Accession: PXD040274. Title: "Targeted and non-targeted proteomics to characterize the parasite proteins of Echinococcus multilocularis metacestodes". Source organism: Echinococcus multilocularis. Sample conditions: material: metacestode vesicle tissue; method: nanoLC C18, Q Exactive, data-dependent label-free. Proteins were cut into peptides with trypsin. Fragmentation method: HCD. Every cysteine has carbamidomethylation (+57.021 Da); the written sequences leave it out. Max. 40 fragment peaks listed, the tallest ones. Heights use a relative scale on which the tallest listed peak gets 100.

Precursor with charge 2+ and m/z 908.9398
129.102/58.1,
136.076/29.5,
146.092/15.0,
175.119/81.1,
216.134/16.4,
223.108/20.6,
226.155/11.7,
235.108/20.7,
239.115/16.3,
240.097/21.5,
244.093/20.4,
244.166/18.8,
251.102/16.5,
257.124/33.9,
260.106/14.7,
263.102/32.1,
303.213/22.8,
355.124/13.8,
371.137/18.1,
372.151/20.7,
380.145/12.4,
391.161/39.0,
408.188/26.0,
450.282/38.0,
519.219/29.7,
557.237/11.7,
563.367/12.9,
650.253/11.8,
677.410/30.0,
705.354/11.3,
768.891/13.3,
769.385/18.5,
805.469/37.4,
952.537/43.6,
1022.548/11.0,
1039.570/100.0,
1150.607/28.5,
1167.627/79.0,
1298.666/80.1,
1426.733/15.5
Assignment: FDQQMQSFQNLFKR
Confidence in the match: 0.99
Mods: none
Calculated monoisotopic mass: 1815.8726 Da
Matched intensity: 72%
Bonds covered: 12 of 13
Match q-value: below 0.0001
Protein's organism: Echinococcus multilocularis
Order not shown by the fragments: F1-D2
Fragment matches: 175.119 y1 | 303.213 y2 | 450.282 y3 | 563.367 y4 | 677.410 y5 | 805.469 y6 | 952.537 y7 | 1039.570 y8 | 1167.627 y9 | 1298.666 y10 | 1426.733 y11 | 263.102 b2 | 391.161 b3 | 519.219 b4 | 1022.548 y8-NH3 | 1150.607 y9-NH3 | 705.354 y11-NH3++ | 768.891 y12-H2O++ | 769.385 y12-NH3++ | 235.108 a2 | 244.093 internal DQ | 257.124 internal QQ | 260.106 internal QM | 372.151 internal DQQ